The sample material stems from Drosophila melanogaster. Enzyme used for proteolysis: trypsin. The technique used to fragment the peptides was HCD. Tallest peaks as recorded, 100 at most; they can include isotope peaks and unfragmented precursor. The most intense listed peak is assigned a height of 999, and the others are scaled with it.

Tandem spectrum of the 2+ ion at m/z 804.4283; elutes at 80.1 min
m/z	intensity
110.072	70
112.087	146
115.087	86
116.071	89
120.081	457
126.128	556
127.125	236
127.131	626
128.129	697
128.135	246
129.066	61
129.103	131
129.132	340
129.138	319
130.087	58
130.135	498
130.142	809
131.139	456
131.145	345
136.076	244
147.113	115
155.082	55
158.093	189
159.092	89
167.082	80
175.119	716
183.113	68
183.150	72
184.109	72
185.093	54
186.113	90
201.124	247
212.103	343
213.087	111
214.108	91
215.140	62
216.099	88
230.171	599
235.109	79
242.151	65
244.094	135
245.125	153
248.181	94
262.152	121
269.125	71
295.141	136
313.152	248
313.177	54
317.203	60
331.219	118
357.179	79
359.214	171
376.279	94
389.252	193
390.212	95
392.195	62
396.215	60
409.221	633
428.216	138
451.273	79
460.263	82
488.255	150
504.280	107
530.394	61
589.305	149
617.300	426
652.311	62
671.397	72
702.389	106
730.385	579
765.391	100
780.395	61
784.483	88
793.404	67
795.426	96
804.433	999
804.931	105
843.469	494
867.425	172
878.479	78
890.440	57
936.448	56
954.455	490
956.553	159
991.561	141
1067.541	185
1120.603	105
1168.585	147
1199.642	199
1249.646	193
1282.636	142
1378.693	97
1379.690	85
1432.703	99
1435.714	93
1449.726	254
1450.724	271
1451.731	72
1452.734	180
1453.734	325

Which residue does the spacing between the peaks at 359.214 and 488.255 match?
The residue matching the gap of 129.041 is glutamate (E), residue mass 129.043.

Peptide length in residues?
Its length is 11 residues.

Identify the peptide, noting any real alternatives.
[TMT6plex]-EEELLLQDFSR - 0.99

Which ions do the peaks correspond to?
804.433 prec^2, 130.142 tag reporter, 175.119 y1, 128.129 tag reporter, 409.221 y3, 127.131 tag reporter, 230.171 tag ion, 730.385 b4, 126.128 tag reporter, 130.135 tag reporter, 843.469 b5, 120.081 F immonium, 131.139 tag reporter, 617.300 b3, 131.145 tag reporter, 129.132 tag reporter, 129.138 tag reporter, 128.135 tag reporter, 127.125 tag reporter, 1199.642 b8, 1249.646 y10, 158.093 y1-NH3, 359.214 b1, 956.553 b6, 245.125 y2-NH3, 488.255 b2, 589.305 a3, 112.087 R-NH3 immonium, 991.561 y8, 244.094 internal-QD, 262.152 y2, 331.219 a1, 702.389 a4, 1120.603 y9, 804.931 prec^2 13C, 765.391 y6, 795.426 prec-H2O^2, 216.099 internal-QD-CO, 460.263 a2, 357.179 internal-LQD, 235.109 internal-FS, 878.479 y7, 242.151 internal-LQ, 392.195 y3-NH3, 652.311 y5